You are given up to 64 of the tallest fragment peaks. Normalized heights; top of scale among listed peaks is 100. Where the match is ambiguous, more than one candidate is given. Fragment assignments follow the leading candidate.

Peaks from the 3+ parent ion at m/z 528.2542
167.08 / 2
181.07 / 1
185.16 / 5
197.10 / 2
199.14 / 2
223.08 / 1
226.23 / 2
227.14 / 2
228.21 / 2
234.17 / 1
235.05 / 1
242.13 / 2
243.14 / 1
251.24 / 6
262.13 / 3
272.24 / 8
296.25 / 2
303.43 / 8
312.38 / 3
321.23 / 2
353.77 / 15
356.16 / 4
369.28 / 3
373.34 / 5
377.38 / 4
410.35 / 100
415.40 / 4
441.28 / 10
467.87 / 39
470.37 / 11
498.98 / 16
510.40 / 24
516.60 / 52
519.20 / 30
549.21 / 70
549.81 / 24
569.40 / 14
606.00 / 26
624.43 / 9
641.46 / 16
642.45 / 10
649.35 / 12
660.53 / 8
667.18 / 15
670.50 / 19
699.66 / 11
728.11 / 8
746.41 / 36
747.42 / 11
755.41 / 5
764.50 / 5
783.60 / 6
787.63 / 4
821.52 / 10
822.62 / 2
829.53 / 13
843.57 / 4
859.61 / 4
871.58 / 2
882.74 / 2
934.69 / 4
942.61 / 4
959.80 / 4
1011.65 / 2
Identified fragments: y1 +R(+10.01) 185.16 | y4 +NNG 470.37 | y5 +V 569.40 | y6(2+) +H 353.77 | y7(2+) +I 410.35 | y8 +D 934.69 | y8(2+) 467.87 | y9(2+) +Y 549.21 | y11(2+) +EI 670.50 | y12(2+) +D 728.11 | b3 +QDE 373.34 | b5 +IY 649.35 | b6 +D 764.50 | b12(2+) 699.66 | b2-18 226.23 | b2-17 227.14 | b6-18 746.41 | b8-18(2+) 498.98 | b6-18+i 747.42
Possible sequences:
* QDEIYDIHVNNGR(+10.01) 99%
From protein: Putative formate dehydrogenase SAV2309 (SAV2309, Q931G2); Organism: Staphylococcus aureus; Observed mass: 1581.741 Da

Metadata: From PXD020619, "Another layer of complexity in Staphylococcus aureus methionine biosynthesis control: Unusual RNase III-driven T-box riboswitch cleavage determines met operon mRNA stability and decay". The sample was prepared from Staphylococcus aureus subsp. aureus str. Newman. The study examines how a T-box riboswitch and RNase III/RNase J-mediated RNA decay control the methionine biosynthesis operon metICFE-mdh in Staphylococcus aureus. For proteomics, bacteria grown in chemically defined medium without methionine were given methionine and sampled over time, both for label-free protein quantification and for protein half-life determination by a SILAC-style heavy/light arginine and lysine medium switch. Sample details: strain: Newman; material: cells; medium: chemically defined medium without methionine; treatment: methionine addition after methionine deprivation; dose: 10 mM methionine. Protease: trypsin. Low-resolution MS/MS; allow 0.5 m/z on fragment masses.